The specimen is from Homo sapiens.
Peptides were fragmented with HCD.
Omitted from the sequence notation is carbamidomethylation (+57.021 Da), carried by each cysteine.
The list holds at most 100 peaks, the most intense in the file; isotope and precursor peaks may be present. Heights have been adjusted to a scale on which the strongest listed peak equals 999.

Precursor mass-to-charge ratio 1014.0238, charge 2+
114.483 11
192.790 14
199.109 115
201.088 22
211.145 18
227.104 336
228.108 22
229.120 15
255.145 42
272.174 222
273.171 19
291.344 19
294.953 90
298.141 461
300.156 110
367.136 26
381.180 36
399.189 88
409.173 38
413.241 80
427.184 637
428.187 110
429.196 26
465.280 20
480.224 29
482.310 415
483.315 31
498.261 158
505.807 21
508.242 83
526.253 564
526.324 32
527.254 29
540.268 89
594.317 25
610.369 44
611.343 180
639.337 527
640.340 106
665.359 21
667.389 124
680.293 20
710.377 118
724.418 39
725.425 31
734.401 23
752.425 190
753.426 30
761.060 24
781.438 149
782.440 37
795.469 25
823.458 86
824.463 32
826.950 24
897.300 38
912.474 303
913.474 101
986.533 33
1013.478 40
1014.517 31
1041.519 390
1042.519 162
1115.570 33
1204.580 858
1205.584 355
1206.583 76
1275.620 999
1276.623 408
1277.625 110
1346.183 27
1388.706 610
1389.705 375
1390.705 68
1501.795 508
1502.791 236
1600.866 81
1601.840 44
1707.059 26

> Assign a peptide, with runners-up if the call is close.
PEAEVLLAYEMNGQPLPR - 99%

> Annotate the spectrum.
a2 199.109, internal EA 201.088, internal PL 211.145, b2 227.104, b2 isotope 228.108, internal EV 229.120, y2-NH3 255.145, y2 272.174, b3 298.141, internal AEV 300.156, a4 399.189, b4-H2O 409.173, internal AEVL 413.241, b4 427.184, b4 isotope 428.187, y4-NH3 465.280, y4 482.310, y4 isotope 483.315, a5 498.261, b5-H2O 508.242, b5 526.253, b5 isotope 527.254, y5 610.369, a6 611.343, b6 639.337, b6 isotope 640.340, y6 667.389, b7-H2O 734.401, b7 752.425, b7 isotope 753.426, y7 781.438, y7 isotope 782.440, a8 795.469, b8 823.458, b8 isotope 824.463, y8 912.474, y8 isotope 913.474, b9 986.533, y9 1041.519, y9 isotope 1042.519, b10 1115.570, y10 1204.580, y10 isotope 1205.584, y10 2nd isotope 1206.583, y11 1275.620, y11 isotope 1276.623, y11 2nd isotope 1277.625, y12 1388.706, y12 isotope 1389.705, y12 2nd isotope 1390.705, y13 1501.795, y13 isotope 1502.791, y14 1600.866

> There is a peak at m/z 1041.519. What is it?
m/z 1041.519 is labelled y9, which refers to the last 9 residues (EMNGQPLPR), charge 1+.

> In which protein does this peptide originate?
Sulfite oxidase, mitochondrial (SUOX, P51687), residues 342 to 359.

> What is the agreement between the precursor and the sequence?
m/z (calc) = 1014.0170; error = +6.7 ppm.

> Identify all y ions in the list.
y2, y4, y5, y6, y7, y8, y9, y10, y11, y12, y13 and y14.